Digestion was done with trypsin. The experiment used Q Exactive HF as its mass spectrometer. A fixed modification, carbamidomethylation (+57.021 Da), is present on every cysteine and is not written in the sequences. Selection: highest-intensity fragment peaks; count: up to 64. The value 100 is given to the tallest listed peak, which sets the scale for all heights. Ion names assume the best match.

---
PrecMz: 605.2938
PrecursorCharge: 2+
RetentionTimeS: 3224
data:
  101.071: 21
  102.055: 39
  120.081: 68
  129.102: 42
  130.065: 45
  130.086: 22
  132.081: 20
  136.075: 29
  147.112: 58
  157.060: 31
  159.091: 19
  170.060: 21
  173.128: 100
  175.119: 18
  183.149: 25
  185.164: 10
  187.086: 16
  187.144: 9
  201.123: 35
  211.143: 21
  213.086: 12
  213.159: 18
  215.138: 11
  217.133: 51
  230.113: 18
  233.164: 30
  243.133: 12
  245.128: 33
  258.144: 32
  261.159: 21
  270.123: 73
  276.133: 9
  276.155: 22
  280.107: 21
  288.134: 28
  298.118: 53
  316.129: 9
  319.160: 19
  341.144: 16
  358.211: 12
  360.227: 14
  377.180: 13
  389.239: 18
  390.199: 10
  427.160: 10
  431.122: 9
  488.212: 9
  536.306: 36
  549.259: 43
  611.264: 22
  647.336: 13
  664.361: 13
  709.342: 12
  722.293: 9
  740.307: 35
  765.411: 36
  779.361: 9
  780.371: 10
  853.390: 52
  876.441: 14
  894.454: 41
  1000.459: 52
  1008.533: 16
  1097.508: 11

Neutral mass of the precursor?
Taking the proton mass 1.00728 off the m/z and then multiplying by 2 gives 1208.573 Da.

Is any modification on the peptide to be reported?
No.

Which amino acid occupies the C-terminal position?
Lysine (K).

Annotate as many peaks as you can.
F immonium (120.081), y1 (147.112), b2-H2O (298.118), y1-H2O (129.102), y7 (894.454), a1 (102.055), y6 (765.411), y4 (536.306), y2-H2O (258.144), a2 (288.134), y1-NH3 (130.086), y2 (276.155), Q immonium (101.071), W immonium (159.091), y3 (389.239), y7-H2O (876.441), y5 (664.361), internal-TQF (377.180), y5-NH3 (647.336), internal-FLE (390.199), b3-H2O (427.160), b2 (316.129)

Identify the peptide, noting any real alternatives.
EWETQFLEK - 99%

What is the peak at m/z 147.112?
Identity of m/z 147.112: y1 - the last residue (K), charge 1+.

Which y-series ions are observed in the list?
y1, y2, y3, y4, y5, y6 and y7.

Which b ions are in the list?
b2.

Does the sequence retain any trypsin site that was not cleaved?
It has none.